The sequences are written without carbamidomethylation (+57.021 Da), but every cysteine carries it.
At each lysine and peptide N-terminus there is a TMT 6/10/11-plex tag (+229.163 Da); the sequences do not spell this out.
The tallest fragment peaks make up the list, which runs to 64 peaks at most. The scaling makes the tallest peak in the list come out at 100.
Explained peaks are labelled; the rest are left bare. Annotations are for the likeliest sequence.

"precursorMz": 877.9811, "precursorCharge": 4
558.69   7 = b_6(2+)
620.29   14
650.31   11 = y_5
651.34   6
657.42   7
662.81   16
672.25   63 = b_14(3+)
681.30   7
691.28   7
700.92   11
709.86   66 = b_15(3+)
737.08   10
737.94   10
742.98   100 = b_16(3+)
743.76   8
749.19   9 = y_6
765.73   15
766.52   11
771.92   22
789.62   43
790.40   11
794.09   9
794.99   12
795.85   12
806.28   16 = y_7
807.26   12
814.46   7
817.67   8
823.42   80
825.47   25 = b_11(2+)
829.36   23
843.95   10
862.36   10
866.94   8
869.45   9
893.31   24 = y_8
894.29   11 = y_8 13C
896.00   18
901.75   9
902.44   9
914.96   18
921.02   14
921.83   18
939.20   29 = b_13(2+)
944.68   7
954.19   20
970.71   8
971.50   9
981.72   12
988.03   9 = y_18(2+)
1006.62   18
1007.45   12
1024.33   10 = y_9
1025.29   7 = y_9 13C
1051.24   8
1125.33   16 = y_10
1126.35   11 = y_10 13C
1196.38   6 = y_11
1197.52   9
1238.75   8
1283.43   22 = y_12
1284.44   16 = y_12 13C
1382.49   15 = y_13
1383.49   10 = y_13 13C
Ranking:
1. TLKLTTPTYGDLNHLVSATMSGVTTCLR [99%]
Elemental formula: C147[13C]8H260N38[15N]2O47S2; Precursor mass error: +3.4 ppm; Backbone bonds with an ion: 14 of 27

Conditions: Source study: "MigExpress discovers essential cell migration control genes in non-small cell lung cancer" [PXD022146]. Organism: Homo sapiens. Sample conditions: material: cultured cells (cell lysate); medium: RPMI with 10% FBS. The protein sample was treated with trypsin for digestion. Fragmentation: CID; instrument: Orbitrap Fusion Lumos. Fragment tolerance: 0.5 m/z.